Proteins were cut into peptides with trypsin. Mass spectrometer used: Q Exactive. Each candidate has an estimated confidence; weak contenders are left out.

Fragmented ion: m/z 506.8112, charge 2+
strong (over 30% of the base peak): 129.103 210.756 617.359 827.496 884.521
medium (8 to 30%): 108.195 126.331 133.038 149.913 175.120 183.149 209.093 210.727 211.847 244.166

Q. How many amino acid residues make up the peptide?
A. Number of residues: 9.

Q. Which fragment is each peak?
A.
mz,ion
175.120,y1+
617.359,y5+
827.496,y7+
884.521,y8+

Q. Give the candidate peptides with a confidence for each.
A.
- KGPITEVLR, confident, 99%

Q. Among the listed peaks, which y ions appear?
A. y1, y5, y7 and y8.

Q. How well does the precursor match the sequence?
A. The deviation from the calculated m/z of 506.8111 is +0.2 ppm.